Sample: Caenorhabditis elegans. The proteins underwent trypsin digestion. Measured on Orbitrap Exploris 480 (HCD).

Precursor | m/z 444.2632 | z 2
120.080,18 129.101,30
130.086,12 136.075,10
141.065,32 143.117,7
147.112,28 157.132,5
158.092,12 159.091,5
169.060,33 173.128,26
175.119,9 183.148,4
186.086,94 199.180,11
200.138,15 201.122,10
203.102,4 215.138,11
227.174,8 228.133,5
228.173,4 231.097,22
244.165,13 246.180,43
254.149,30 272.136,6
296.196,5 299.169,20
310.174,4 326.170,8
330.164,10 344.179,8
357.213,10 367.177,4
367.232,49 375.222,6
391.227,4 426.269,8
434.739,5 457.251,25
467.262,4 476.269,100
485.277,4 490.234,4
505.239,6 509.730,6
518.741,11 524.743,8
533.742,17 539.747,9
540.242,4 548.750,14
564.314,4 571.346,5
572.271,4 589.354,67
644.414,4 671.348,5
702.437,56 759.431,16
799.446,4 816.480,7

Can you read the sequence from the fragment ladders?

The neutral mass calculated from the precursor m/z 444.2632 and charge 2+ is 886.512 Da.

The y series goes from the C-terminus, and its starting value is water plus a proton (19.018):
y1 147.112: +128.094 = K
y2 246.180: +99.068 = V
y3 375.222: +129.042 = E
y4 476.269: +101.047 = T
y5 589.354: +113.085 = L/I
y6 702.437: +113.083 = L/I
y7 816.480: +114.043 = N
Final y -> MH+: 71.04 = A

Reading from the N-terminal end, the b series starts at a proton (1.007):
b2 186.086: +185.079 = a gap (could be A + N, or G + Q, in either order)
b3 299.169: +113.083 = L/I

matched_peptide = ANLITEVK; calculated_mass = 886.512 Da. The ladders do not distinguish L from I.

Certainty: 99%
Interpreted peaks: 129.101 = y1-H2O, 130.086 = y1-NH3, 147.112 = y1, 158.092 = a2, 169.060 = b2-NH3, 186.086 = b2, 199.180 = int(LI-CO), 200.138 = int(NL-CO), 203.102 = int(TE-CO), 215.138 = int(IT), 227.174 = int(LI), 228.133 = int(NL), 231.097 = int(TE), 246.180 = y2, 299.169 = b3, 326.170 = int(ITE-H2O), 330.164 = int(TEV), 344.179 = int(ITE), 357.213 = y3-H2O, 375.222 = y3, 476.269 = y4, 571.346 = y5-H2O, 589.354 = y5, 702.437 = y6, 799.446 = y7-NH3, 816.480 = y7